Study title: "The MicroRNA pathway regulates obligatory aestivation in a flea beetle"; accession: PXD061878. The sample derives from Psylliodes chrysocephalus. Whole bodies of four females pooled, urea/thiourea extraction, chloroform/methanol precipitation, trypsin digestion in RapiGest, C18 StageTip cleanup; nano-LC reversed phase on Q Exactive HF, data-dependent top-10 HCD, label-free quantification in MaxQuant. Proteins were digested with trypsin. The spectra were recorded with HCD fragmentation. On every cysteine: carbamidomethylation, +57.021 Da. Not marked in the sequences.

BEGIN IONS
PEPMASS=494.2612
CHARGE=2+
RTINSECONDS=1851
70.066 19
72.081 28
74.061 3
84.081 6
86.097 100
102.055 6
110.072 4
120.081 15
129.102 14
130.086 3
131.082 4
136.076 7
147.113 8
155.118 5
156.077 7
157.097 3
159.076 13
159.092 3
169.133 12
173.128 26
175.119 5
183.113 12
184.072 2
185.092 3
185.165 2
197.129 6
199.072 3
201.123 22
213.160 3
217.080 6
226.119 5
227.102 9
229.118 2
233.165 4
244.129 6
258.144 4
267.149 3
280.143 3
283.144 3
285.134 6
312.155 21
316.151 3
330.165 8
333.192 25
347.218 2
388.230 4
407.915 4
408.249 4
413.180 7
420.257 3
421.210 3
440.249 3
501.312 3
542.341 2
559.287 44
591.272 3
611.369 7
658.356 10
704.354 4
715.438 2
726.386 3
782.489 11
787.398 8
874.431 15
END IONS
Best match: LSEVPEWK
Estimated confidence: near certain, 99%
Mods: none | Elemental formula: C46H70N10O14 | Monoisotopic mass: 986.5073 Da | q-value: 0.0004 | Taxon: Psylliodes chrysocephalus
Interpreted peaks:
- 70.066: imm(P)
- 72.081: imm(V)
- 84.081: imm(K-NH3)
- 86.097: imm(L/I)
- 102.055: imm(E)
- 129.102: y1-H2O
- 130.086: y1-NH3
- 147.113: y1
- 159.092: imm(W)
- 169.133: internal-VP-CO
- 173.128: a2
- 183.113: b2-H2O
- 197.129: internal-VP
- 199.072: internal-SE-H2O
- 201.123: b2
- 217.080: internal-SE
- 227.102: internal-PE
- 229.118: internal-EV
- 312.155: b3-H2O
- 316.151: internal-SEV
- 330.165: b3
- 333.192: y2
- 413.180: internal-PEW
- 559.287: y4
- 658.356: y5
- 787.398: y6
- 874.431: y7
Looks chimeric with: TGVPVDKPALIVNR (3+, m/z 493.63): b2 159.076, y1 175.119, b3 258.144, y3 388.230, y4 501.312, y7 782.489